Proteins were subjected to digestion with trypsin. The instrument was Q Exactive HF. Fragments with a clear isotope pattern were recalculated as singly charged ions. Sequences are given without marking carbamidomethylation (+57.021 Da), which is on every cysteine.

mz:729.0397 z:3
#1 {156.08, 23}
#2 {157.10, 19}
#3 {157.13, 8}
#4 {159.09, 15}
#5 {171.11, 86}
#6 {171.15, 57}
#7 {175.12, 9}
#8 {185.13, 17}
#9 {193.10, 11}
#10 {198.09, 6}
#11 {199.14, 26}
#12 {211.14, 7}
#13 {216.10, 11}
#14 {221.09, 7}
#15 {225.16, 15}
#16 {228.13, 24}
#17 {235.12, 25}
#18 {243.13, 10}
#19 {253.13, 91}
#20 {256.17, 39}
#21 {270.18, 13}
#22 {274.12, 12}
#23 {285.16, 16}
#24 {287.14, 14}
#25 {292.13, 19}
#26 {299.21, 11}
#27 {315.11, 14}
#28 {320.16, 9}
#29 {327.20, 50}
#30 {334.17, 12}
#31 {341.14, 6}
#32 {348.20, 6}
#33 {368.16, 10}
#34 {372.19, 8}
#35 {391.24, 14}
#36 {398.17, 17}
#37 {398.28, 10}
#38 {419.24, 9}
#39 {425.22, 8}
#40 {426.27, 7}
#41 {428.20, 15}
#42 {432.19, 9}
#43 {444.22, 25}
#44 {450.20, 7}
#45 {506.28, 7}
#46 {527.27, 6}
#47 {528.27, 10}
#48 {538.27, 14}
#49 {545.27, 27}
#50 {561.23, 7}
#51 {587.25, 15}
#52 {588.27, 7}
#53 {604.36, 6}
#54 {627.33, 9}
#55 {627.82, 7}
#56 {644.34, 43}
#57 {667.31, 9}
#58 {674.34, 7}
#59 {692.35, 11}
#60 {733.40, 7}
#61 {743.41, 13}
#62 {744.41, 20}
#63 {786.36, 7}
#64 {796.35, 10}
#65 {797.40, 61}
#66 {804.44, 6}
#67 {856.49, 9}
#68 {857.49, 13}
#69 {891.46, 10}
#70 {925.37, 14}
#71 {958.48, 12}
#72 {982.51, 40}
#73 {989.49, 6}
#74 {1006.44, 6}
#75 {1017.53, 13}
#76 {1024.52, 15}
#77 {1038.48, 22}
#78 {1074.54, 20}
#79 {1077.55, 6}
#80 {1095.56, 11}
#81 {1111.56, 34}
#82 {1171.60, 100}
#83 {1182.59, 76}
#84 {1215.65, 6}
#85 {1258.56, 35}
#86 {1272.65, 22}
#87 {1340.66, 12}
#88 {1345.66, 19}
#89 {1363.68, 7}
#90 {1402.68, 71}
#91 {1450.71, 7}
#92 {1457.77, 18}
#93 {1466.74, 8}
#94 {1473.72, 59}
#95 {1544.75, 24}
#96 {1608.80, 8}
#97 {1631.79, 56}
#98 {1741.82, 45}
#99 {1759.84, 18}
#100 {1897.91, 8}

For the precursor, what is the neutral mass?
2184.097 Da [(m/z − 1.00728) × 3].

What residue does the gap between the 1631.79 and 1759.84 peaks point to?
Here the gap is 128.05, a match for glutamine (Q) with its residue mass of 128.06.

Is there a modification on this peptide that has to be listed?
No.

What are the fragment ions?
y2+: 292.13
y4+: 450.20
y7+: 797.40
y9+: 982.51
y10+: 1111.56
y11+: 1182.59
y12+: 1345.66
y13+: 1402.68
y14+: 1473.72
y15+: 1544.75
y16+: 1631.79
y17+: 1759.84
y19++: 958.48
b2+: 171.11
b3+: 270.18
b4+: 327.20
b5+: 426.27
y2-H2O+: 274.12
y4-H2O+: 432.19
y17-H2O+: 1741.82
y19-H2O+: 1897.91
a4+: 299.21
a5+: 398.28
internal VVG: 256.17
internal GVQ: 285.16
internal QSA: 287.14
internal PLH: 348.20
internal GVQS: 372.19
internal PLHAS: 506.28
internal PLHASW: 692.35
Imm-W: 159.09

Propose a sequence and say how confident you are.
1) AVVGVQSAAGYAEGKPLHASWS, probability 0.99

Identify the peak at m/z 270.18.
m/z: 270.18 | Ion: b3+ | Description: the first 3 residues (AVV), charge 1+

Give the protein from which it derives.
GMP reductase (guaB3, A0ABY3ZAC7), residues 458 to 479.

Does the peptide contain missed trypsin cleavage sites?
No missed sites.